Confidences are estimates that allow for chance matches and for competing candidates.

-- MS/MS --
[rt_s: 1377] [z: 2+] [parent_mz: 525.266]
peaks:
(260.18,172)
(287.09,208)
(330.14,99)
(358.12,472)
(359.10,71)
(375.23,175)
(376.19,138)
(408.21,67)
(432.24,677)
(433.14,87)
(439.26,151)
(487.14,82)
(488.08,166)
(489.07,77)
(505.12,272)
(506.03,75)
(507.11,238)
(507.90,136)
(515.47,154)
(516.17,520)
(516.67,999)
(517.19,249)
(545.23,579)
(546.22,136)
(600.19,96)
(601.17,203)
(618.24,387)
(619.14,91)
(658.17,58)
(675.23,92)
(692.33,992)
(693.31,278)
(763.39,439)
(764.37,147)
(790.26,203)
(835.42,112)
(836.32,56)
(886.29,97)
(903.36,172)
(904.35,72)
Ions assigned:
- prec-H2O++, 516.67
- y6, 692.33
- y4, 432.24
- y5, 545.23
- b4, 358.12
- y7, 763.39
- b6, 618.24
- y6 isotope, 693.31
- b5, 505.12
- b3, 287.09
- b8, 790.26
- b6-NH3, 601.17
- y3, 375.23
- y2, 260.18
- b9, 903.36
- b5-NH3, 488.08
- y8++, 439.26
- y7 isotope, 764.37
- y5 isotope, 546.22
- a4, 330.14
- b9-NH3, 886.29
- b6-H2O, 600.19
- b7, 675.23
- b6 isotope, 619.14
- y4 isotope, 433.14
- b5-H2O, 487.14
- b5 isotope, 506.03
- b9 isotope, 904.35
- b4 isotope, 359.10
- b7-NH3, 658.17
Top hit: DGNAFIGDIK (99%)
Modified residues: none
Chemical formula: C46H72N12O16
Explained intensity: 82%
Cleavages seen: 8 of 9
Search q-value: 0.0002
Measured neutral mass: 1048.517 Da
Cleavage: one end was not made by the enzyme
Order taken from the database: D1-G2

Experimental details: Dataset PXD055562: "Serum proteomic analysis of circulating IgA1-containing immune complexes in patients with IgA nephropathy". Sample source (organism): Homo sapiens. Sample details: material: blood serum; extract: monomeric IgA1 fraction. For digestion, trypsin was used. For these measurements the instrument was LTQ Orbitrap Velos. Fragments were measured at unit resolution, so match them within 0.5 m/z.